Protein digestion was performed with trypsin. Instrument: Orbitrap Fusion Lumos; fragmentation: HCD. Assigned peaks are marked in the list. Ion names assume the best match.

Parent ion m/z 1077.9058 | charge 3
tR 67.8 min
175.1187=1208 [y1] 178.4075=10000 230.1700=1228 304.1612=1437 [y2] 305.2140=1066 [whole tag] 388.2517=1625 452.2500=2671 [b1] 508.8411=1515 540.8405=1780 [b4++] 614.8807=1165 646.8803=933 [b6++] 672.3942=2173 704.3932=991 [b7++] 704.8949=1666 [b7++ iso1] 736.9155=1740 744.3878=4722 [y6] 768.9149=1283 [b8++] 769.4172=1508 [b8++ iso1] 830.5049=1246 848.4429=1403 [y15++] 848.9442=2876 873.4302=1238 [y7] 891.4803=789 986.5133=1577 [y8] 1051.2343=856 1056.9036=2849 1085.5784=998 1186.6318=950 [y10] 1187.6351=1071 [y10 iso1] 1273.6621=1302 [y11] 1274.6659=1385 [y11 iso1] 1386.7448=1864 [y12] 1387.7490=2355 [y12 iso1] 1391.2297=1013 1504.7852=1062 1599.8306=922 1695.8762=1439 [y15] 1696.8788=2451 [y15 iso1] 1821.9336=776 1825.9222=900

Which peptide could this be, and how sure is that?
* [+304.2071]-M[+15.9949]PVK[+304.2071]PDDEPPDLSSIIEPITEER (0.99)

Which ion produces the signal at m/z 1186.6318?
m/z 1186.6318 = y10; the last 10 residues (SIIEPITEER), charge 1+.